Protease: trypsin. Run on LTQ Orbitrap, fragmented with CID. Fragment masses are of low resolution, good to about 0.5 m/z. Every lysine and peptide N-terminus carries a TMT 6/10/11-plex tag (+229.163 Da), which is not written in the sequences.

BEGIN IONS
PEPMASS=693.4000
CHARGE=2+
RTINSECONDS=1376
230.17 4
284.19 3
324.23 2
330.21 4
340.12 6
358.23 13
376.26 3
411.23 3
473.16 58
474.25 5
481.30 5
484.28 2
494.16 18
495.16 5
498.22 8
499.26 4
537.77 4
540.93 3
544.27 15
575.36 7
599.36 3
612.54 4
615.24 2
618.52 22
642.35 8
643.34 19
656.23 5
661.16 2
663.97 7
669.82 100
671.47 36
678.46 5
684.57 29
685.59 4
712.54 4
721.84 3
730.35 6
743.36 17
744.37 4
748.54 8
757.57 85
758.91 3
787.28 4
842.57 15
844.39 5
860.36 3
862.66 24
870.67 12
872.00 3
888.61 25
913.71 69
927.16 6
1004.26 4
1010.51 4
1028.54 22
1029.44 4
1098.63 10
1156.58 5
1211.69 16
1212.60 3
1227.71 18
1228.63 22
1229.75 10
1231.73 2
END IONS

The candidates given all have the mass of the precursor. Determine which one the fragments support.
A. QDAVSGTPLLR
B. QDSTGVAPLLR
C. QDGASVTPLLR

It's A: QDAVSGTPLLR.

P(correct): 99%
Peak labels: 913.71 [y9], 473.16 [b2], 684.57 [parent-H2O 2+], 888.61 [b7], 1028.54 [y10], 643.34 [b4], 743.36 [y7], 1211.69 [b10], 842.57 [y8], 544.27 [b3], 358.23 [b1], 1098.63 [b9], 498.22 [y4], 730.35 [b5], 474.25 [b2 M+1], 481.30 [y4-NH3], 1029.44 [y10 M+1], 787.28 [b6], 330.21 [a1], 499.26 [y4 M+1], 1010.51 [y10-H2O], 744.37 [y7 M+1], 1212.60 [b10 M+1], 599.36 [y5], 615.24 [a4]